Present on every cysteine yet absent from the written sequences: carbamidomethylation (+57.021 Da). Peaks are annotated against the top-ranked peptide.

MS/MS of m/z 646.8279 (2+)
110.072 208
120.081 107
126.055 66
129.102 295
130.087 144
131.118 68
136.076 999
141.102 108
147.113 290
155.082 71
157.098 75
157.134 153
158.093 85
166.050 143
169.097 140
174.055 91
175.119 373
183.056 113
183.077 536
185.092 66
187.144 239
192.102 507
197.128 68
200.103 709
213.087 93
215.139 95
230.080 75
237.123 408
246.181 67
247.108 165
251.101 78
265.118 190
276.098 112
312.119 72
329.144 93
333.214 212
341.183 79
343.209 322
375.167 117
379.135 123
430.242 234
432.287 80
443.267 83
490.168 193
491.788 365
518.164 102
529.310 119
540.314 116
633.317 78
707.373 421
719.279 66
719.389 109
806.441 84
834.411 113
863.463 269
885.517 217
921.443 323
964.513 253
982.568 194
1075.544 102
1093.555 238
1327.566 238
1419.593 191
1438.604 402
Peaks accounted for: [(147.113, "y1"), (246.181, "y2"), (333.214, "y3"), (707.373, "y6"), (806.441, "y7"), (863.463, "y8"), (964.513, "y9"), (1093.555, "y10"), (200.103, "b2"), (329.144, "b3"), (129.102, "y1-H2O"), (130.087, "y1-NH3"), (1075.544, "y10-H2O"), (183.077, "b2-NH3"), (312.119, "b3-NH3"), (375.167, "internal VGW(+31.99)")]
Assignment: AQETGVGW(+31.99)VSVK (confidence 90%)
Chemical formula: C56H89N15O20 | Precursor mass error: +0.3 ppm | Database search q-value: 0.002 | Precursor neutral mass: 1291.641 Da | Residues the ladder does not order: A1-Q2, G7-V9

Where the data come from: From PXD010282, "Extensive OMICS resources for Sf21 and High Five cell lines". The study's record names Spodoptera frugiperda and Trichoplusia ni. The sample: strain: Sf21; material: cells; extract: tryptic peptides, high pH reversed-phase prefractionated; method: MaxQuant Andromeda peak list, HCD FTMS. The sample was digested using trypsin. These are deconvoluted peaks, so an ion of higher charge, the precursor included, can appear at its 1+ m/z.